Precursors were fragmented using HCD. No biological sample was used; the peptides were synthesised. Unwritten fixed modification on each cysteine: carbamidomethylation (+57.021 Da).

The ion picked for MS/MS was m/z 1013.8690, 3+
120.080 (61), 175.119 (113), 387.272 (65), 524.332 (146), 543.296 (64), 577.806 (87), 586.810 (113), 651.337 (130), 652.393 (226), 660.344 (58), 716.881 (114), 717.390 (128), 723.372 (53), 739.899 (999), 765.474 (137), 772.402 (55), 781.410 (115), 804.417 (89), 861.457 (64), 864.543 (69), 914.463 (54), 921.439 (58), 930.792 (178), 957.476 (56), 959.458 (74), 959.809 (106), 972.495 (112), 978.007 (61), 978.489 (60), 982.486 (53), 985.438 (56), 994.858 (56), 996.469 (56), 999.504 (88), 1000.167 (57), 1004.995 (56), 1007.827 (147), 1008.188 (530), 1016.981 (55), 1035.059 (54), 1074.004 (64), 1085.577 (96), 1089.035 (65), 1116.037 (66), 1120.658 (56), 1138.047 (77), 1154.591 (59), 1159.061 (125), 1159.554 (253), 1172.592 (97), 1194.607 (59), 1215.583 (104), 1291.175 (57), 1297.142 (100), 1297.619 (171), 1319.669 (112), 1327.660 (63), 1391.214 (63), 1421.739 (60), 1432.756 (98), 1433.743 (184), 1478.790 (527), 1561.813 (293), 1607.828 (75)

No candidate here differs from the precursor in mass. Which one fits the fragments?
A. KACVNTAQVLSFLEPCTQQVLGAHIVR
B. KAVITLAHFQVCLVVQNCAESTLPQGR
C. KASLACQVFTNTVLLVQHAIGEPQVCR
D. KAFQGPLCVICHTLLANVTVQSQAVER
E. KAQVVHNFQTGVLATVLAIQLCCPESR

A fits best. Ion types: b and y; matched: 26 for A, 1 for B, 1 for C, 2 for D and 2 for E.

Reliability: confident
Ion assignments: F immonium (120.080) | y(1)+ (175.119) | y(3)+ (387.272) | y(4)+ (524.332) | b(10)++ (543.296) | b(11)-H2O++ (577.806) | b(11)++ (586.810) | b(12)-H2O++ (651.337) | y(6)+ (652.393) | b(12)++ (660.344) | b(13)++ (716.881) | y(13)++ (739.899) | y(7)+ (765.474) | b(14)-H2O++ (772.402) | b(14)++ (781.410) | y(14)++ (804.417) | y(8)+ (864.543) | b(9)+ (972.495) | y(17)++ (978.007) | precursor-NH3+++ (1008.188) | b(10)+ (1085.577) | y(10)+ (1120.658) | b(20)++ (1138.047) | b(11)-H2O+ (1154.591) | b(11)+ (1172.592) | b(21)++ (1194.607) | y(23)++ (1291.175) | b(12)+ (1319.669) | b(13)+ (1432.756) | y(13)+ (1478.790) | b(14)+ (1561.813) | y(14)+ (1607.828)